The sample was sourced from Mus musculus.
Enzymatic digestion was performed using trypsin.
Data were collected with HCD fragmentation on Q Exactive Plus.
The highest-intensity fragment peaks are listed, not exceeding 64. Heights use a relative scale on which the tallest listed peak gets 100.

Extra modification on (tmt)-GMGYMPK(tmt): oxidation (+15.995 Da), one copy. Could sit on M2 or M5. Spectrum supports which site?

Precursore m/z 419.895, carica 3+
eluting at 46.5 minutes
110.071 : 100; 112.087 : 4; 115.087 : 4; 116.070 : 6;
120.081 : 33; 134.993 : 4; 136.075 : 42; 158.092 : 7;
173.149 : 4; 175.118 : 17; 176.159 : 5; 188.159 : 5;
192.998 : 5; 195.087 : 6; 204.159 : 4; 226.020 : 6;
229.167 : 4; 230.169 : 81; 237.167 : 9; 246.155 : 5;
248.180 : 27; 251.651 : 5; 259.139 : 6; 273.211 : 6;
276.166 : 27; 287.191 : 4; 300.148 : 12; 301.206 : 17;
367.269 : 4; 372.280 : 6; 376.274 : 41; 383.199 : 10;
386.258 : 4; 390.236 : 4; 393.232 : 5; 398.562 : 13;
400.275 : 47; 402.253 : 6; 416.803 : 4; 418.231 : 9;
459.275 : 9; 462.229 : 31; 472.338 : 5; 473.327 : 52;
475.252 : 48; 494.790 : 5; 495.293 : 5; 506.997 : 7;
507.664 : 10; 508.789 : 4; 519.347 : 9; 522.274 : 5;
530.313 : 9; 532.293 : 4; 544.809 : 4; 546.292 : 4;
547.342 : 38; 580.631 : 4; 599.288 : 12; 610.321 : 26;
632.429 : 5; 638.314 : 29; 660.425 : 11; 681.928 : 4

Modification at M5 explains b2 at 418.231, b3 at 475.252 and b4 at 638.314; modification at M2 does not. M5 is the modified position, so the peptide reads (tmt)-GMGYM(ox)PK(tmt).

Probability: 98%
Peak identities:
230.169: cleaved tag
473.327: y2
475.252: b3
136.075: imm(Y)
376.274: y1
638.314: b4
610.321: a4
398.562: prec-CH4SO+++
418.231: b2
237.167: y2++
287.191: b1
390.236: a2